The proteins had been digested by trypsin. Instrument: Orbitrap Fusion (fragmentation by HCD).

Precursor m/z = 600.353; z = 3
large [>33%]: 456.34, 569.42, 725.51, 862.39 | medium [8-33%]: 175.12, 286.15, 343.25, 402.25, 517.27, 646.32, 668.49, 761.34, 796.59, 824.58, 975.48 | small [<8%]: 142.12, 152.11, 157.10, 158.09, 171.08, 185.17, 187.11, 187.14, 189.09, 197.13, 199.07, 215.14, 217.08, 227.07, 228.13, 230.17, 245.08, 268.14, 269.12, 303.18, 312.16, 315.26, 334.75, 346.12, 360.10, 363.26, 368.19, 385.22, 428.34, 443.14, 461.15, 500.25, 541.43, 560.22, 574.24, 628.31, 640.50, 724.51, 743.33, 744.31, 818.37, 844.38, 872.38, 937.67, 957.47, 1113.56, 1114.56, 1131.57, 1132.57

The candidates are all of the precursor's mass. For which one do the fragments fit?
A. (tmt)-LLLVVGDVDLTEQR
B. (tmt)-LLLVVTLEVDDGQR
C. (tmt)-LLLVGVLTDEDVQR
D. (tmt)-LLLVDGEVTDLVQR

C
b and y ions that find a matching peak: 9 for A, 8 for B, 16 for C and 8 for D.

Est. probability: 0.99
Marked peaks: 175.12 y1, 303.18 y2, 402.25 y3, 517.27 y4, 646.32 y5, 761.34 y6, 862.39 y7, 975.48 y8, 1131.57 y10, 343.25 b1, 456.34 b2, 569.42 b3, 668.49 b4, 725.51 b5, 824.58 b6, 937.67 b7, 158.09 y1-NH3, 286.15 y2-NH3, 385.22 y3-NH3, 500.25 y4-NH3, 628.31 y5-H2O, 743.33 y6-H2O, 744.31 y6-NH3, 844.38 y7-H2O, 957.47 y8-H2O, 1113.56 y10-H2O, 315.26 a1, 428.34 a2, 541.43 a3, 640.50 a4, 796.59 a6, 157.10 int. VG, 187.14 int. LT-CO, 189.09 int. TD-CO, 197.13 int. LT-H2O, 199.07 int. TD-H2O, 215.14 int. LT, 217.08 int. TD, 227.07 int. DE-H2O, 228.13 int. VQ, 245.08 int. DE, 346.12 int. TDE, 360.10 int. DED, 461.15 int. TDED, 230.17 whole tag, 1114.56 y10-H2O isotope, 1132.57 y10 isotope